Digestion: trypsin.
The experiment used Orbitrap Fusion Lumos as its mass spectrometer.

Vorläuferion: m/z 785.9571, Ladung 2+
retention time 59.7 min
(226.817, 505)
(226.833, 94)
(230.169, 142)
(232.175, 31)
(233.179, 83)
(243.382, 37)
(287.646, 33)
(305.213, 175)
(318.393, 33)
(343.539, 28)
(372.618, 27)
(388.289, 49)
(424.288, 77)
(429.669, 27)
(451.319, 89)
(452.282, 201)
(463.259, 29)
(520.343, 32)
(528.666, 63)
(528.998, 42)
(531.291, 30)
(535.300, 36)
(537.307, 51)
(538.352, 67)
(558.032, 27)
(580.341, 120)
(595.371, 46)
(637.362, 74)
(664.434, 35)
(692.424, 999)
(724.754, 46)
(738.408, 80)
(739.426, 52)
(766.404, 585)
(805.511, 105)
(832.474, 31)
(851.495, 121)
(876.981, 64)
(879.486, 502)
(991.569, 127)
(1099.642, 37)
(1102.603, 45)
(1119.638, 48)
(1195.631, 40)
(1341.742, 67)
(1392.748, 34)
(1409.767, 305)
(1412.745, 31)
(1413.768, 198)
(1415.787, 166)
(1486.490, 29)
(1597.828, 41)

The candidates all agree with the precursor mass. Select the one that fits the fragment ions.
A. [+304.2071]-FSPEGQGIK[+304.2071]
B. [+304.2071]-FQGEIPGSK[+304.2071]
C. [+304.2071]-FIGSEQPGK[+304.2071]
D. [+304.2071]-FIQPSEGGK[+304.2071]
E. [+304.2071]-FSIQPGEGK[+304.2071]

B
Match counts for b and y ions: 3 for A, 12 for B, 3 for C, 3 for D and 3 for E.

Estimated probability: 99%
Identified fragments: 305.213 tag ion, 424.288 a1, 451.319 y1, 452.282 b1, 520.343 y2-H2O, 538.352 y2, 580.341 b2, 595.371 y3, 637.362 b3, 692.424 y4, 738.408 a4, 766.404 b4, 805.511 y5, 851.495 a5, 879.486 b5, 991.569 y7, 1119.638 y8